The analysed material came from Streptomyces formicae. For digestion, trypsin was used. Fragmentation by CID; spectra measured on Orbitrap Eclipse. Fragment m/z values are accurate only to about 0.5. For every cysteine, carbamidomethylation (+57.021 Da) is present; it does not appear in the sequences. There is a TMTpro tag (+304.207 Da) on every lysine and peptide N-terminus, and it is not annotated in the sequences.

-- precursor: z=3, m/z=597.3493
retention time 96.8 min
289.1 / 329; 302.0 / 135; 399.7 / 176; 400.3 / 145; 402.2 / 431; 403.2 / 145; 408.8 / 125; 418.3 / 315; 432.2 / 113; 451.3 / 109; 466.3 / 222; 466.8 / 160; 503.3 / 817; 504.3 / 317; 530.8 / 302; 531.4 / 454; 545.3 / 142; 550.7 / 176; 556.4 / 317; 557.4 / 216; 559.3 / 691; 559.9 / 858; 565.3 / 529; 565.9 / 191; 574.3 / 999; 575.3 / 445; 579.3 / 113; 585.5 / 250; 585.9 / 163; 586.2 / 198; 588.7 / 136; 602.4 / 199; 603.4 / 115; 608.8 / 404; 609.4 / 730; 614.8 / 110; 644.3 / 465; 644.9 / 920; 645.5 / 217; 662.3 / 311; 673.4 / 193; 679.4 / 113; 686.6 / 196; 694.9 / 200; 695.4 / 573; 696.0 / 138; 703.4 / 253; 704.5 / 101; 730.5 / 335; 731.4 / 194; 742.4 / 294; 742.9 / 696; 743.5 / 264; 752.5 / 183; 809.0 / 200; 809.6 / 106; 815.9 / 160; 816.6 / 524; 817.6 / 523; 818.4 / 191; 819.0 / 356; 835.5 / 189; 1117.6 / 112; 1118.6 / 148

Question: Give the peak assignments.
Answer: 289.1 (y2); 402.2 (y3); 403.2 (y3 13C); 418.3 (b1); 503.3 (y4); 504.3 (y4 13C); 530.8 (b7(2+)); 531.4 (b2); 559.3 (b8(2+)); 574.3 (y5); 575.3 (y5 13C); 602.4 (b3); 608.8 (b9(2+)); 644.3 (b10(2+)); 673.4 (y6); 694.9 (b11(2+)); 703.4 (b4); 704.5 (b4 13C); 730.5 (y7); 731.4 (y7 13C); 816.6 (b5); 1117.6 (b8)

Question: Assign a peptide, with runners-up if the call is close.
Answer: LLATLDEGVATLNR, probability 0.99